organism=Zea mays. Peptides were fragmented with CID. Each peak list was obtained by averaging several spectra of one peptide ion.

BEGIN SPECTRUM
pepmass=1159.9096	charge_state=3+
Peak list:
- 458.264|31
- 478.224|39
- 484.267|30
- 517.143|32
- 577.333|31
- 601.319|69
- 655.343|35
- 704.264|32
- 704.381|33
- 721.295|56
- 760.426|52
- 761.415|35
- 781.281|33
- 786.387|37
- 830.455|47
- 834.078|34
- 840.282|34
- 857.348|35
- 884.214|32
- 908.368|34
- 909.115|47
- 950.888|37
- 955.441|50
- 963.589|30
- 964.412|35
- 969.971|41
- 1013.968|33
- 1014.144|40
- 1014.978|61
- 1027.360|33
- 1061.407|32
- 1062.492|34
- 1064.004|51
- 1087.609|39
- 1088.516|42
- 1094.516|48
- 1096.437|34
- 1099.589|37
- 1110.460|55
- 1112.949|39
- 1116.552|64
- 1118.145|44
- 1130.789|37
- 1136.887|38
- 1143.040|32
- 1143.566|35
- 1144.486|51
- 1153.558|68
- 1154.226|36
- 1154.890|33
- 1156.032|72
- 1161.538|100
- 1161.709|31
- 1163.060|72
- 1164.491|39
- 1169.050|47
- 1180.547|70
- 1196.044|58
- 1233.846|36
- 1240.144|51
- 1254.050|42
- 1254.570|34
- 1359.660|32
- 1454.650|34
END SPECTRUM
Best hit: ISPVSYLLVDGIPHEDHMNHTALVLTC[Carbamidomethyl]TSTR[Deamidated]
Confidence: 0.55
Lower-ranked matches: PLYAIGFNFMDARYYDVFATVGGNRVTTYR (0.15); ISPVSYLLVDGIPHEDHMN[Deamidated]HTALVLTC[Carbamidomethyl]TSTR (0.05)
Identified fragments under the best match: 760.426 b7, 1062.492 y18^2+, 1087.609 b10, 1154.226 precursor-NH3^3+, 1196.044 y21^2+, 1359.660 y24^2+